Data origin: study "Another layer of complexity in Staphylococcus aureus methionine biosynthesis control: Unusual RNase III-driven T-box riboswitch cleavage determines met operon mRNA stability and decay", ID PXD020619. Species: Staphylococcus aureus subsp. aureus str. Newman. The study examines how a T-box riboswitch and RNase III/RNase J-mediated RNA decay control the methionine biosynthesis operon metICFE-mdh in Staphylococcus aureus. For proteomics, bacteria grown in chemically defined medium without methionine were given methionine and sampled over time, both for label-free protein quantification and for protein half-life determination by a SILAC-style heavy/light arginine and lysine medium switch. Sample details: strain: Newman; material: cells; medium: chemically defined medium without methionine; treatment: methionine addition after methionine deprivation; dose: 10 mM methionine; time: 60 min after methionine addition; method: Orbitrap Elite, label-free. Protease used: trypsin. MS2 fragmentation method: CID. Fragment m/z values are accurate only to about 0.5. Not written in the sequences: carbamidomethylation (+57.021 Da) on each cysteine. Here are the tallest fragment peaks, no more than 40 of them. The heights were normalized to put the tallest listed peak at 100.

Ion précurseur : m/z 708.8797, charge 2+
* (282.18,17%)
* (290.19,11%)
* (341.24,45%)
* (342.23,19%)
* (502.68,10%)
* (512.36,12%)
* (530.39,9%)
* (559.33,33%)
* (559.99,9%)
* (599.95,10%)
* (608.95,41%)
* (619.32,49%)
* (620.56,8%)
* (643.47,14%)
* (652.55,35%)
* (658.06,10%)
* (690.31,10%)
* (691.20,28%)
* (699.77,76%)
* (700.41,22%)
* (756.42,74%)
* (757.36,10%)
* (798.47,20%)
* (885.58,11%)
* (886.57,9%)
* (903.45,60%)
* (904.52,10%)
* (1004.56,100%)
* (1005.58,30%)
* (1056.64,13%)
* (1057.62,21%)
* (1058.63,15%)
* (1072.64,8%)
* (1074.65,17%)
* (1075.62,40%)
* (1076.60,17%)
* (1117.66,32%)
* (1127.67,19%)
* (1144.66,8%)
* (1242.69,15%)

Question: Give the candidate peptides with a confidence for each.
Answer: ISVITFHSLEDR [confident]

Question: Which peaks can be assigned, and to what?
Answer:
  282.18 b3-H2O
  290.19 y2
  559.33 y9++
  599.95 y10-H2O++
  608.95 y10++
  619.32 y5
  643.47 b6-H2O
  652.55 y11++
  699.77 precursor-H2O++
  756.42 y6
  757.36 y6 iso1
  798.47 b7
  885.58 b8
  903.45 y7
  904.52 y7 iso1
  1004.56 y8
  1005.58 y8 iso1
  1117.66 y9
  1127.67 b10
  1242.69 b11